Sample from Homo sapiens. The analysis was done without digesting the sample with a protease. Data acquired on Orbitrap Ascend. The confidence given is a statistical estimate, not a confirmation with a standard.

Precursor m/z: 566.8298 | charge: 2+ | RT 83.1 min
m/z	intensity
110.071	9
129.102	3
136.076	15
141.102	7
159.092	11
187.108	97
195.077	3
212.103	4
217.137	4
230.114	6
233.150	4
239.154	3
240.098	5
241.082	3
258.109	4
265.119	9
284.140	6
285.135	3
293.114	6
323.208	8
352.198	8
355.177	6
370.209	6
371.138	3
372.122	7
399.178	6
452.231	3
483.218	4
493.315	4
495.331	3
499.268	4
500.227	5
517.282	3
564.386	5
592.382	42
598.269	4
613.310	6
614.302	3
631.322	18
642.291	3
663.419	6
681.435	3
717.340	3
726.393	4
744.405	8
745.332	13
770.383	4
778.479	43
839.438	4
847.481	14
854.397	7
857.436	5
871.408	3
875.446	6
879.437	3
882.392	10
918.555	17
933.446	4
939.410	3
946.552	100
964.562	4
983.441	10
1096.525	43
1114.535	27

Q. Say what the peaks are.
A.
mz,ion
187.108,y2 +PA
681.435,y7
778.479,y8 +P
964.562,y9 +W
355.177,b3 +APW
452.231,b4 +P
847.481,b8
946.552,b9 +V
141.102,a2
918.555,a9
284.140,internal PW
323.208,internal PPK
493.315,internal PPKGL
495.331,internal PKGLV
592.382,internal PPKGLV
159.092,immonium W

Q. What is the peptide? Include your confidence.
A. APWPPKGLVPA [firm]
Probably mixed in: QEMINFHTI, 2+, precursor 566.78. Ions: y2 233.150, b2 258.109, y3 370.209, y5 631.322, y6 744.405, y7 875.446